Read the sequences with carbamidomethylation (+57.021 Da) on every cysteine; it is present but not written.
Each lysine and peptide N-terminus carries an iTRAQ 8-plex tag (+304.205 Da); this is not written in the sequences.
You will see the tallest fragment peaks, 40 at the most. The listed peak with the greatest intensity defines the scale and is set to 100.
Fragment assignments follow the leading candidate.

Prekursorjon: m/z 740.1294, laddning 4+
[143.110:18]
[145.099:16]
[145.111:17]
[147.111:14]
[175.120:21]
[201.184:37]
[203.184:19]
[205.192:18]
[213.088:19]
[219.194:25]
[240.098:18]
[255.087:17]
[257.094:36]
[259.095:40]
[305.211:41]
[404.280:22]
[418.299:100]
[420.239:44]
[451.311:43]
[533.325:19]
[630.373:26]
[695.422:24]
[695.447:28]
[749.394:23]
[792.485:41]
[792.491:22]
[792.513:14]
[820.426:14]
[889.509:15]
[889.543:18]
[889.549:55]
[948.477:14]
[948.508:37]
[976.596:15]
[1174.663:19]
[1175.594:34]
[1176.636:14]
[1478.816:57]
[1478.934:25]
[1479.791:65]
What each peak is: 305.211 [cleaved tag]; 420.239 [b1]; 451.311 [y1]; 533.325 [b2]; 695.447 [y3]; 749.394 [b4]; 792.491 [y4]; 820.426 [b5]; 889.543 [y5]; 948.508 [b6]
Call: DLESAQFSELQMEQQPPPFK
Estimated confidence: fairly confident
Calculated monoisotopic mass: 2956.5102 Da; Intensity explained: 25%; Backbone bonds with an ion: 9 of 19

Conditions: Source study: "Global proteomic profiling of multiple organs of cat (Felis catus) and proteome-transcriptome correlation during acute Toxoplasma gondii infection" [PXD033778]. The origin of the sample is Felis catus. Recorded for this sample: time: 7 days post-infection. Proteolysis: trypsin. Spectrometer: TripleTOF 5600.